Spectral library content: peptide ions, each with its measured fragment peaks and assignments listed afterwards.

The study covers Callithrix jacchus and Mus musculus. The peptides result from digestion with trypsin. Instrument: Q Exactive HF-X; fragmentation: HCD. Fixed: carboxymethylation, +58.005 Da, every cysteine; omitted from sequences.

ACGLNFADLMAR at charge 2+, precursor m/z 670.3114
[101.07,19.7%] [102.06,16.0%] [104.05,22.9%](immonium M) [110.07,33.7%] [120.08,90.2%](immonium F)
[126.13,11.2%] [129.10,28.9%] [130.07,14.6%] [134.03,13.0%] [136.08,39.6%]
[141.07,12.4%] [143.12,28.4%] [147.11,21.7%] [150.06,14.4%] [152.06,19.6%]
[155.12,15.7%] [159.09,49.0%] [170.06,43.0%] [171.11,14.1%] [175.12,46.5%](y1+)
[183.11,27.2%] [186.09,12.1%] [197.13,13.2%] [198.09,48.5%] [200.14,100.0%]
[201.12,25.3%] [205.06,53.2%](a2+) [211.11,15.1%] [213.09,15.6%] [213.28,14.8%]
[215.14,13.5%] [216.10,30.8%] [228.13,67.2%] [229.12,17.0%] [233.06,23.4%](b2+)
[239.21,46.2%] [246.16,11.3%](y2+) [261.16,12.2%] [271.18,19.0%] [272.17,15.3%]
[290.08,59.8%](b3+) [299.17,12.5%] [343.16,28.5%] [364.13,12.8%] [375.17,17.0%]
[377.19,11.0%](y3+) [490.29,33.9%](y4+) [509.25,24.5%] [599.40,11.5%] [605.31,37.1%](y5+)
[622.33,51.6%] [676.34,61.1%](y6+) [737.36,37.8%] [823.41,51.9%](y7+) [850.44,22.8%]
[920.43,12.6%](y8-NH3+) [937.45,71.4%](y8+) [940.51,51.5%] [943.55,13.6%] [997.51,27.9%]
[1042.62,11.6%] [1072.49,17.5%] [1107.56,26.4%](y10+) [1112.54,41.6%]
Reliability: almost certain, 99%